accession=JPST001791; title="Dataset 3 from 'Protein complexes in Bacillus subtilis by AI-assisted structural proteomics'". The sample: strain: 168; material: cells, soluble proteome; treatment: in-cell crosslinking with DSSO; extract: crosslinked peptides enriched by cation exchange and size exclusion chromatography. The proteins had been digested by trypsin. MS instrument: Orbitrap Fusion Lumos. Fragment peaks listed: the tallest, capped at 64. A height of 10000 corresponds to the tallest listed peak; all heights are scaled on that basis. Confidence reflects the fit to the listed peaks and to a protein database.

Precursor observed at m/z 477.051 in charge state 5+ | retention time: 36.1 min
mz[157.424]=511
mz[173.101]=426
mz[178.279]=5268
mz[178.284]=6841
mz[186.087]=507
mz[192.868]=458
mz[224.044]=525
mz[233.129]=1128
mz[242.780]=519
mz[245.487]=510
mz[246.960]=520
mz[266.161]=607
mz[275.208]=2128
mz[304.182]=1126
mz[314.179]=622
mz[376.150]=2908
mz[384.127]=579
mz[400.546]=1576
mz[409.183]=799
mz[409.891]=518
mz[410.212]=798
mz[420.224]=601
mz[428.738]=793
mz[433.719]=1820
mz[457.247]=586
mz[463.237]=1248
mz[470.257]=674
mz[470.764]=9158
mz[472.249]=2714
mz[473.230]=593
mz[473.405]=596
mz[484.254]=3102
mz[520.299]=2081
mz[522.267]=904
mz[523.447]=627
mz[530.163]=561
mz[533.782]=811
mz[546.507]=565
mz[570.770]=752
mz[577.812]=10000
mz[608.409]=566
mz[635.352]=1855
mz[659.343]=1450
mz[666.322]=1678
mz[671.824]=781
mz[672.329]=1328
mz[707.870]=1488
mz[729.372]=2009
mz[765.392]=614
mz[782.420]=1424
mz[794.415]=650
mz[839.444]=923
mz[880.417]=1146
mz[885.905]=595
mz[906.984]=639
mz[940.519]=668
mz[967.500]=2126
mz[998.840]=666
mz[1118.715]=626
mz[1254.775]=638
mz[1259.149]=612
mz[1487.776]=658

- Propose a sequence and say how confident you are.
  AAEHILFGQPYDVPERPADKK, 0.99

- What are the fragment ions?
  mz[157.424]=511 unknown
mz[173.101]=426 unknown
mz[178.279]=5268 unknown
mz[178.284]=6841 unknown
mz[186.087]=507 internal GQ
mz[192.868]=458 unknown
mz[224.044]=525 unknown
mz[233.129]=1128 unknown
mz[242.780]=519 unknown
mz[245.487]=510 unknown
mz[246.960]=520 unknown
mz[266.161]=607 unknown
mz[275.208]=2128 y2
mz[304.182]=1126 unknown
mz[314.179]=622 y8+++
mz[376.150]=2908 internal PYD
mz[384.127]=579 unknown
mz[400.546]=1576 unknown
mz[409.183]=799 b4
mz[409.891]=518 unknown
mz[410.212]=798 unknown
mz[420.224]=601 b8++
mz[428.738]=793 unknown
mz[433.719]=1820 unknown
mz[457.247]=586 unknown
mz[463.237]=1248 unknown
mz[470.257]=674 unknown
mz[470.764]=9158 y8++
mz[472.249]=2714 y12+++
mz[473.230]=593 unknown
mz[473.405]=596 unknown
mz[484.254]=3102 b9++
mz[520.299]=2081 y9++
mz[522.267]=904 b5
mz[523.447]=627 unknown
mz[530.163]=561 unknown
mz[533.782]=811 unknown
mz[546.507]=565 unknown
mz[570.770]=752 unknown
mz[577.812]=10000 y10++
mz[608.409]=566 unknown
mz[635.352]=1855 b6
mz[659.343]=1450 y11++
mz[666.322]=1678 internal PERPAD
mz[671.824]=781 b12++
mz[672.329]=1328 unknown
mz[707.870]=1488 y12++
mz[729.372]=2009 unknown
mz[765.392]=614 unknown
mz[782.420]=1424 b7
mz[794.415]=650 parent+++
mz[839.444]=923 b8
mz[880.417]=1146 unknown
mz[885.905]=595 unknown
mz[906.984]=639 unknown
mz[940.519]=668 y8
mz[967.500]=2126 b9
mz[998.840]=666 unknown
mz[1118.715]=626 unknown
mz[1254.775]=638 unknown
mz[1259.149]=612 unknown
mz[1487.776]=658 unknown

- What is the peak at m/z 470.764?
  The identity of the m/z 470.764 peak is y8++: the last 8 residues (PERPADKK), charge 2+.